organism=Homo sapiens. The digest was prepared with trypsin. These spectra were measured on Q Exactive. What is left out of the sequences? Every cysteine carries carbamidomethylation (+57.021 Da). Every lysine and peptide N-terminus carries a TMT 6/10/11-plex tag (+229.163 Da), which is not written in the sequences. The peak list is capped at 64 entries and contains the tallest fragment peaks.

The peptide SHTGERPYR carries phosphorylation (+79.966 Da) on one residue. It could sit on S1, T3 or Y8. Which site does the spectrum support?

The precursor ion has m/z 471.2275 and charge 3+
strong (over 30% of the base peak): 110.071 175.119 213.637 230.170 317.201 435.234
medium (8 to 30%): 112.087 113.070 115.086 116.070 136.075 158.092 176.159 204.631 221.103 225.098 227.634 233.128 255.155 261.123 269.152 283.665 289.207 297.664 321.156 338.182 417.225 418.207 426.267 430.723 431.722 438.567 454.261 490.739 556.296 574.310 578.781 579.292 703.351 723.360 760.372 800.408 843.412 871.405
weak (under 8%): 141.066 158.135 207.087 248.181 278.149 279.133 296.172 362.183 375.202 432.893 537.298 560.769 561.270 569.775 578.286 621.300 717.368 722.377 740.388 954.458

The signal assigned to b2^2 at 227.634, b1 at 317.201 and b2 at 454.261 is compatible with T3 and not with S1. For y4^2 at 296.172, y2 at 338.182 and y3 at 435.234, T3 gives a match and placement on Y8 gives none. Modification site T3, peptide SHT(ph)GERPYR.

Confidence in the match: 99%
Peak assignments:
175.119,y1
338.182,y2
435.234,y3
296.172,y4^2
317.201,b1
454.261,b2
227.634,b2^2
158.092,y1-NH3
321.156,y2-NH3
417.225,y3-H2O
418.207,y3-NH3
574.310,y4-NH3
703.351,y5-NH3
760.372,y6-NH3
430.723,y7-H3PO4^2
537.298,b3-H3PO4
269.152,b3-H3PO4^2
297.664,b4-H3PO4^2
723.360,b5-H3PO4
362.183,b5-H3PO4^2
289.207,a1
426.267,a2
438.567,prec-H3PO4^3
233.128,internal-PY-CO
261.123,internal-PY
110.071,H immonium
112.087,R-NH3 immonium
136.075,Y immonium
230.170,whole tag